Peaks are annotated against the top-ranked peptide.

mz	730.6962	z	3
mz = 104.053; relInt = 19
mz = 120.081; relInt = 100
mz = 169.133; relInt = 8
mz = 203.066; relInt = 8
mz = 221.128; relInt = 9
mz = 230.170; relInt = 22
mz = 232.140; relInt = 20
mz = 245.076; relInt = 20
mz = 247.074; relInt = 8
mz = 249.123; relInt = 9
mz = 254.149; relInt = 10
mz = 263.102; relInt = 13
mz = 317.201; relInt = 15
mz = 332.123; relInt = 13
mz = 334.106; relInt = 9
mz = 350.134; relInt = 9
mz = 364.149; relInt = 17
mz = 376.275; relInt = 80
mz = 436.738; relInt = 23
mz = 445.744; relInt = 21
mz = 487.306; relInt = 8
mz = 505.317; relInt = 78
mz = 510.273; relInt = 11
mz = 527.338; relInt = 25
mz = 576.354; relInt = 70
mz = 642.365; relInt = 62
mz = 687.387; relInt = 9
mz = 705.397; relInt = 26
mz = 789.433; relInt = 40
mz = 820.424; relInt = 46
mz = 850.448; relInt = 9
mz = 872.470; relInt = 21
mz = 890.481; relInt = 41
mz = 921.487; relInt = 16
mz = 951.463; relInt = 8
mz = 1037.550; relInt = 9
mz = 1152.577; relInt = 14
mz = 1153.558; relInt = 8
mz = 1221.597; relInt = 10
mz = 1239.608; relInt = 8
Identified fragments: y1 (376.275) | y2 (505.317) | y3 (576.354) | y4 (705.397) | y5 (820.424) | y6 (951.463) | b1 (317.201) | b3 (527.338) | b4 (642.365) | b5 (789.433) | b6 (890.481) | b7 (1037.550) | b8 (1152.577) | b9 (1239.608) | y2-H2O (487.306) | y4-H2O (687.387) | b6-H2O (872.470) | b9-H2O (1221.597) | int(DS) (203.066) | int(FT-CO) (221.128) | int(DE) (245.076) | int(MD) (247.074) | int(FT) (249.123) | int(DF) (263.102) | int(FDS-H2O) (332.123) | int(DSM) (334.106) | int(FDS) (350.134) | int(DFT) (364.149) | Imm-M (104.053) | Imm-F (120.081) | cleaved tag (230.170)
Possible peptides:
1) [TMT6plex]-SPIDFTFDSMDEAEK[TMT6plex] (confidence 0.99)
Mods: a TMT 6/10/11-plex tag on the N-terminus and a TMT 6/10/11-plex tag on K15 | Formula: C91[13C]8H150N18[15N]2O33S | Calculated monoisotopic mass: 2189.0604 Da | Precursor mass error: +2.9 ppm | Explained intensity: 87% | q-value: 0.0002 | Protein's organism: Oceanidesulfovibrio marinus | Measured neutral mass: 2189.067 Da | Order taken from the database: P2-I3

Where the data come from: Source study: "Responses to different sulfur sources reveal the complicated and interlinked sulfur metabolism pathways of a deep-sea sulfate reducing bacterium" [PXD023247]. Sample species: Oceanidesulfovibrio marinus. Sample details: run type: fraction series; strain: CS1; material: cells. Digested with trypsin. Instrument and fragmentation method: Q Exactive Plus, HCD.